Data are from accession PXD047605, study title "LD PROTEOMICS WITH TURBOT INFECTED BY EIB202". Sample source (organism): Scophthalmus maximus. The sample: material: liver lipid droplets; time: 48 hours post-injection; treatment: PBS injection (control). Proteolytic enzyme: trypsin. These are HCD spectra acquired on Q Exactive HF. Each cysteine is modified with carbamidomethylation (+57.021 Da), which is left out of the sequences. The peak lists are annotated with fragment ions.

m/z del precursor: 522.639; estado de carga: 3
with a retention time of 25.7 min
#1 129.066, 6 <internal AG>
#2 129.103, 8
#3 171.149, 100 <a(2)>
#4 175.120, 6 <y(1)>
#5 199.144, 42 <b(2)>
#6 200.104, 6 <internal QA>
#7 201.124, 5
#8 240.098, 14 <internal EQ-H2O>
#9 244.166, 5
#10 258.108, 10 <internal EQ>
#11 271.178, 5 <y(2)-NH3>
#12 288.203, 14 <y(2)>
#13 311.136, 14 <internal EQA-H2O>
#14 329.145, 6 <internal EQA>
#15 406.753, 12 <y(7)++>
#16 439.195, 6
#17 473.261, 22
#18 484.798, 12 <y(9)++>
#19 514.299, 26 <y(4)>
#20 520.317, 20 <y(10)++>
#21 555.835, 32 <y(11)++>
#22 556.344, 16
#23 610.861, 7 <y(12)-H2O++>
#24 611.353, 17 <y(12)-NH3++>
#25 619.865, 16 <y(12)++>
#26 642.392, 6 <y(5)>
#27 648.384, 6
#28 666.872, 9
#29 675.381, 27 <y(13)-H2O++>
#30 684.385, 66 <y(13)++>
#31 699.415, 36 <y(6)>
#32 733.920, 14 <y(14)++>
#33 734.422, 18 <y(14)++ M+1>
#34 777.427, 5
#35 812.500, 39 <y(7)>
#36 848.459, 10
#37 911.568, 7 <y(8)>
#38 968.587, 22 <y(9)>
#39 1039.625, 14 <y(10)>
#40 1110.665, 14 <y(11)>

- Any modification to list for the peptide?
  The answer is no.

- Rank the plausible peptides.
  VVEQAAGVLGKPELR
Confidence: high, 99%

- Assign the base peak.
  m/z 171.149 is identified as a(2), representing the first 2 residues (VV), charge 1+, minus CO.